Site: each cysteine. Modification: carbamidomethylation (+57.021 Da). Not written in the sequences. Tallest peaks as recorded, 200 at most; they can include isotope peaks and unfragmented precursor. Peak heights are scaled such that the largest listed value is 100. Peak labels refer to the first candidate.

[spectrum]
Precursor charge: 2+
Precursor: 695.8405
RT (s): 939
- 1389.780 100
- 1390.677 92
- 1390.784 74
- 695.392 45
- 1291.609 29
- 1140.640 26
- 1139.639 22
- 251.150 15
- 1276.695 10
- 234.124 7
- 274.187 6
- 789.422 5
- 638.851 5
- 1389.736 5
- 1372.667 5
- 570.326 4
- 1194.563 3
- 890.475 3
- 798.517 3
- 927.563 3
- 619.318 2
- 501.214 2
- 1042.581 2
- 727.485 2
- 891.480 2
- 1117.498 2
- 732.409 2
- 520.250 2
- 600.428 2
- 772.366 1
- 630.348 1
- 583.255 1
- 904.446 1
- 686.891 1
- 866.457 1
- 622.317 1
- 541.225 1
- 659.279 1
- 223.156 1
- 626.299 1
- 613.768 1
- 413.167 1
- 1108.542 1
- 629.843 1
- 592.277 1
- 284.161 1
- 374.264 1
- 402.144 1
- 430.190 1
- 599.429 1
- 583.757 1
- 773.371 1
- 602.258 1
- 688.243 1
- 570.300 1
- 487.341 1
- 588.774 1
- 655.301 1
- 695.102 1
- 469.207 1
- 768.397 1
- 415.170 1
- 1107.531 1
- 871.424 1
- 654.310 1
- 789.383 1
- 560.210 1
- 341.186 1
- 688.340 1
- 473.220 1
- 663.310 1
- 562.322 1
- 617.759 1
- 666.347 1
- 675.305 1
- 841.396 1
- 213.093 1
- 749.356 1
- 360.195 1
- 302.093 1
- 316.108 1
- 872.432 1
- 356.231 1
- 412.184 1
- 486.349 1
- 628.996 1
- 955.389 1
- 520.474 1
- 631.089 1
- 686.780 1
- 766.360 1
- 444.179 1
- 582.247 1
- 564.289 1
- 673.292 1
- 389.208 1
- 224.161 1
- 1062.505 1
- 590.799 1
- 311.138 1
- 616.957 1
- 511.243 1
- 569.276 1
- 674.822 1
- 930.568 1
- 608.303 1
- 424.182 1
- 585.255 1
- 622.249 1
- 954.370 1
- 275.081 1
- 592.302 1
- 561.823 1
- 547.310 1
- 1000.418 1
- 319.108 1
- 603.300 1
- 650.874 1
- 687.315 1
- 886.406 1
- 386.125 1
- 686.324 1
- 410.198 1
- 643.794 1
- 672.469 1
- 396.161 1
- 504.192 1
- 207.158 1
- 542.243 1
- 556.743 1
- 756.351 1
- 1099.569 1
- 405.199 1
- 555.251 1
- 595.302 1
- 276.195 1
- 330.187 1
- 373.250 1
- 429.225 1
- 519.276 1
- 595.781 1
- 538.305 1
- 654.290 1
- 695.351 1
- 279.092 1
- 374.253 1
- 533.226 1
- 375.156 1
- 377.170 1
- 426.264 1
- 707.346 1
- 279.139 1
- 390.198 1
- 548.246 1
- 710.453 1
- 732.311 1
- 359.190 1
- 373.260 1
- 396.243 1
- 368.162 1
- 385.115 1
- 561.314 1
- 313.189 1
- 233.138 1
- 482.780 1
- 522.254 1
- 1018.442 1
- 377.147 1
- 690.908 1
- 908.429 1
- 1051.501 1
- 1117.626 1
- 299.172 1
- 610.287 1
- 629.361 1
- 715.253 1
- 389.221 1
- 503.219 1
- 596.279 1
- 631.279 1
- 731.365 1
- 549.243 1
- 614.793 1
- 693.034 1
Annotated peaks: 274.187 y2; 284.161 b3; 341.186 b4; 389.208 y3; 473.220 a5; 501.214 b5; 503.219 y4-NH3; 520.250 y4; 588.774 y11-H2O^2+; 602.258 b6; 619.318 y5; 659.279 b7; 732.409 y6; 772.366 b8; 773.371 b8 isotope; 789.422 y7; 871.424 b9; 872.432 b9 isotope; 890.475 y8; 891.480 y8 isotope; 1107.531 y10; 1108.542 y10 isotope; 1117.498 b11; 1194.563 y11; 1291.609 y12; 1390.677 p
Sequence: VPSGCTGIVMDVR (99%)
Modifications: only the fixed ones
Error: -5.8 ppm
Species: Akkermansia muciniphila
Order not shown by the fragments: V12-R13
Likely also present: LHPDEAQLIVVR (2+, m/z 695.39): 251.150 b2; 663.310 b6; 727.485 y6; 798.517 y7; 904.446 b8; 927.563 y8; 1042.581 y9; 1139.639 y10; 1276.695 y11

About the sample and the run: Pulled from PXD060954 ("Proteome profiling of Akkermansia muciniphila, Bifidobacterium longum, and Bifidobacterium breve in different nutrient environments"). Sample species: Akkermansia muciniphila ATCC BAA-835. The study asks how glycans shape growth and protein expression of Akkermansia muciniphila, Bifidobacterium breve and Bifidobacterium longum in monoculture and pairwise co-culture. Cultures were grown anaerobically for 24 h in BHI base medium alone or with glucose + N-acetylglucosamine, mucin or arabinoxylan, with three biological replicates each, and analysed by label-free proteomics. Sample conditions: strain: ATCC BAA-835; treatment: monoculture; medium: BHI base medium; material: cell pellet; time: 24 h. The protein sample was treated with trypsin for digestion. The data come from timsTOF Pro.